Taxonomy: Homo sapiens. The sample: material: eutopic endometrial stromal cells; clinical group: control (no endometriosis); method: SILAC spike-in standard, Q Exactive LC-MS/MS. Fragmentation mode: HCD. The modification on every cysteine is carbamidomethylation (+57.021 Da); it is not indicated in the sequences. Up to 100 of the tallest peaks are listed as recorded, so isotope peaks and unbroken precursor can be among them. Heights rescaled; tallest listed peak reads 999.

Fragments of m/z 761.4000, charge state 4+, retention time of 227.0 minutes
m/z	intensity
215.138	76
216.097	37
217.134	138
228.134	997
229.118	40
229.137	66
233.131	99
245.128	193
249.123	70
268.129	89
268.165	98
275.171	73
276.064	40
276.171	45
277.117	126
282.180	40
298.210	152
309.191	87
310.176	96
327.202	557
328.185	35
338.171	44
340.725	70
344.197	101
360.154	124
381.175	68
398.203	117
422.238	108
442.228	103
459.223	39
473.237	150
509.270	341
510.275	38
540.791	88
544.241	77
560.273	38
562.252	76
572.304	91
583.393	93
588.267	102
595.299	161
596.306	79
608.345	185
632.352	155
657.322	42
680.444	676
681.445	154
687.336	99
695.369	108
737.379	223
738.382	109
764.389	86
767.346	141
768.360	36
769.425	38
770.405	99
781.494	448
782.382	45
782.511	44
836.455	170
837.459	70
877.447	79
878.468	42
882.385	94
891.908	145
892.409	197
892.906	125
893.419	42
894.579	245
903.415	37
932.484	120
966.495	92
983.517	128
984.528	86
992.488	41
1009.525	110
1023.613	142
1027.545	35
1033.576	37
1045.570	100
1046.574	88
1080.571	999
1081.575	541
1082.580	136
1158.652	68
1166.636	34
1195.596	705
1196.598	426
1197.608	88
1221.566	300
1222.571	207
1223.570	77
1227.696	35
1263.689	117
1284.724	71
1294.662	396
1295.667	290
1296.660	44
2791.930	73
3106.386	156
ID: NVKQIFGFESN[+0.9840]KKNLVDPFVEVSFAGK (toss-up); else NVKQIFGFESNKKN[+0.9840]LVDPFVEVSFAGK (long shot); else N[+0.9840]VKQIFGFESNKKNLVDPFVEVSFAGK (long shot); else NVKQ[+0.9840]IFGFESNKKNLVDPFVEVSFAGK (long shot)
The site of the modification is ambiguous.
Protein match: Dysferlin (DYSF, O75923); Position in protein: 401-427; Organism: Homo sapiens; Precursor neutral mass: 3041.571 Da
Annotation for the leading candidate: 275.171 is y3, 422.238 is y4, 509.270 is y5, 608.345 is y6, 737.379 is y7, 836.455 is y8, 983.517 is y9, 1080.571 is y10, 540.791 is y10^2+, 1195.596 is y11, 1294.662 is y12, 966.495 is y9-NH3, 695.369 is y13-H2O^2+, 769.425 is b7-H2O, 327.202 is internal NLV, 328.185 is internal LVD, 344.197 is internal PFV, 360.154 is internal DPF, 442.228 is internal NLVD, 459.223 is internal VDPF, 473.237 is internal PFVE, 572.304 is internal PFVEV, 510.275 is y5 isotope, 738.382 is y7 isotope, 837.459 is y8 isotope, 984.528 is y9 isotope, 1081.575 is y10 isotope, 1082.580 is y10 2nd isotope, 1196.598 is y11 isotope, 1197.608 is y11 2nd isotope, 1295.667 is y12 isotope, 1296.660 is y12 2nd isotope